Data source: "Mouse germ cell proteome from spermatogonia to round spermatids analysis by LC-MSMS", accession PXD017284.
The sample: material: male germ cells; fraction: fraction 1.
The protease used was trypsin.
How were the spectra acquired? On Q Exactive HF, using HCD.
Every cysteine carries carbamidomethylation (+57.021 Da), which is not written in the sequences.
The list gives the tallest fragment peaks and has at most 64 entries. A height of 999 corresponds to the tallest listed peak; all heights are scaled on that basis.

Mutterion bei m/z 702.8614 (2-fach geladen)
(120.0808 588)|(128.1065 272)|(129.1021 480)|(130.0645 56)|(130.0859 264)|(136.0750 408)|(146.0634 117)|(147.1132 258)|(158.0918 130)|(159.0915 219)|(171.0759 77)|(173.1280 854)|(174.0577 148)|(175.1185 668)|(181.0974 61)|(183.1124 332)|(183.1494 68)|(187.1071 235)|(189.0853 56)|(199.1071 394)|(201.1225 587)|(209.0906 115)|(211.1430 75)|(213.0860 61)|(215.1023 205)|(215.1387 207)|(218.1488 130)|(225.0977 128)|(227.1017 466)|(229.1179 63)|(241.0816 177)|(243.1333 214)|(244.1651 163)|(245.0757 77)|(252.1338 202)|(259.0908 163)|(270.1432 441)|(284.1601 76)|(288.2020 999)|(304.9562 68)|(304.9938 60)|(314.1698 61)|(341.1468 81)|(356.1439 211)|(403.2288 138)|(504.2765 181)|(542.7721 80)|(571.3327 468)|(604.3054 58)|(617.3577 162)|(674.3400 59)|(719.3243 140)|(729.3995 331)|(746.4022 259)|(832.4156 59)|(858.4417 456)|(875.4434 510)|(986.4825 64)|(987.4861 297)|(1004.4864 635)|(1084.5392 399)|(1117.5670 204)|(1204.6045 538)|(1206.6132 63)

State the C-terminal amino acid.
Arginine, R.

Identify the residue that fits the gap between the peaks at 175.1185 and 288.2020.
The spacing of 113.0835 matches leucine or isoleucine (L/I), whose residue mass is 113.0841.

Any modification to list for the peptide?
No reportable modification.

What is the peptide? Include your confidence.
VTSLEEELTDLR, very strong

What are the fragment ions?
* 158.09 = y1-NH3
* 171.08 = int. TS-H2O
* 173.13 = a2
* 175.12 = y1
* 183.11 = b2-H2O
* 189.09 = int. TS
* 201.12 = b2
* 215.14 = int. LT
* 229.12 = int. DL
* 241.08 = int. EE-H2O
* 243.13 = int. LE
* 259.09 = int. EE
* 270.14 = b3-H2O
* 288.20 = y2
* 403.23 = y3
* 504.28 = y4
* 617.36 = y5
* 746.40 = y6
* 875.44 = y7
* 986.48 = y8-H2O
* 1004.49 = y8
* 1117.57 = y9
* 1204.60 = y10

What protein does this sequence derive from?
FK506-binding protein 15 (Fkbp15, Q6P9Q6), residues 720 to 731.

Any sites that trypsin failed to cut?
There are none.